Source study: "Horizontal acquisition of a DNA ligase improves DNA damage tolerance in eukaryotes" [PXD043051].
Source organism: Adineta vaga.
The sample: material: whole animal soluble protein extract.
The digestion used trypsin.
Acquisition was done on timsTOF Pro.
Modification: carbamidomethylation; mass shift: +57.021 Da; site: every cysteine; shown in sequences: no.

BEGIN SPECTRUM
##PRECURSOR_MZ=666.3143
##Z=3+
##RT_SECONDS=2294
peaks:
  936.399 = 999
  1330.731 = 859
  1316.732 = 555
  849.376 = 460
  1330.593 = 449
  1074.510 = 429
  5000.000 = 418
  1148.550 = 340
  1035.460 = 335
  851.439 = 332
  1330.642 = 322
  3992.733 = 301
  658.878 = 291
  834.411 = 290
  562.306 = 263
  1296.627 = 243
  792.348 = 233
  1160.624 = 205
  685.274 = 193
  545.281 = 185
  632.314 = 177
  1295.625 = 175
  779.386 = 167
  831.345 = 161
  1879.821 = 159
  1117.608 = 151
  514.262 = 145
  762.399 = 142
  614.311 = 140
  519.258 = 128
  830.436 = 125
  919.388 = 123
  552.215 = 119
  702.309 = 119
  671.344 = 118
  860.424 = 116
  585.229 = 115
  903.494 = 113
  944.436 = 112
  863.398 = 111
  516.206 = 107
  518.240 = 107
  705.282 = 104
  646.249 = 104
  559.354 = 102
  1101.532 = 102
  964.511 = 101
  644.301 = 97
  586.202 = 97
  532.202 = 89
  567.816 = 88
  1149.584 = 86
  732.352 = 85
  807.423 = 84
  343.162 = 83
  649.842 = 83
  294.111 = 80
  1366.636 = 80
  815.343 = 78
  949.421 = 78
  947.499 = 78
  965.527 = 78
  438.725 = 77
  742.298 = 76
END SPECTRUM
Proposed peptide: ASDQSNVFLVSGCSGHGFK (very likely)
PTMs: only the fixed ones | Molecular formula: C85H129N25O29S | Error: +5.1 ppm | Matched intensity: 35% | Cleavages seen: 8 of 18 | Precursor neutral mass: 1995.921 Da | Residues whose order the peaks leave open: A1-V7, G15-K19
Fragment ions: 936.40 y9 | 849.38 b8 | 1148.55 b11 | 1035.46 y10 | 1296.63 y12 iso1 | 792.35 y7 | 685.27 b7-NH3 | 545.28 y5 | 632.31 y6 | 1295.63 y12 | 831.35 y8-H2O | 614.31 y6-H2O | 919.39 y9-NH3 | 702.31 b7 | 585.23 b6-H2O | 944.44 b9-H2O | 518.24 y10^2 | 586.20 b6-NH3 | 815.34 b16-NH3^2